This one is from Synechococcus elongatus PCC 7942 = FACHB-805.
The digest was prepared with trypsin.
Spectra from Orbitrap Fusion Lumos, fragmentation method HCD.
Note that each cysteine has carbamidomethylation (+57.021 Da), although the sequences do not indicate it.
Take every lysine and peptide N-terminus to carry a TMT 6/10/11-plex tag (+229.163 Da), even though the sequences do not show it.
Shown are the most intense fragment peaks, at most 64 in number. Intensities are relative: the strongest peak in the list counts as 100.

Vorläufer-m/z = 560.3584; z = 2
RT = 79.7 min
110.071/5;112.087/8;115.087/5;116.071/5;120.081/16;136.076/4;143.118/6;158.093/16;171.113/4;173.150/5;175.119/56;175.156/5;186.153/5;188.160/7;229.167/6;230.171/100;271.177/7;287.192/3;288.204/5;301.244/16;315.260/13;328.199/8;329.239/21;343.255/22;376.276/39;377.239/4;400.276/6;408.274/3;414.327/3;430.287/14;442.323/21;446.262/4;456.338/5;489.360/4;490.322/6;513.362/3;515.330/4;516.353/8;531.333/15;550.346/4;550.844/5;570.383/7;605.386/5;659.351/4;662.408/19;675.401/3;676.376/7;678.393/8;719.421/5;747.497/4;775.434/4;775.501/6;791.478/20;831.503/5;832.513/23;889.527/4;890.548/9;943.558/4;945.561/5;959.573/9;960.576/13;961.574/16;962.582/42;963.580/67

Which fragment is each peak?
[(112.087, "R-NH3 immonium"), (136.076, "Y immonium"), (158.093, "y1-NH3"), (175.119, "y1"), (230.171, "cleaved tag"), (271.177, "y2-NH3"), (288.204, "y2"), (301.244, "a1"), (328.199, "y3-NH3"), (329.239, "b1"), (414.327, "a2"), (442.323, "b2"), (515.330, "y5"), (605.386, "b3"), (662.408, "b4"), (678.393, "y6"), (791.478, "y7"), (832.513, "b6")]

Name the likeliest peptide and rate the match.
- VLYGLGIR (prob. 0.99)

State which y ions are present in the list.
y1, y2, y5, y6 and y7.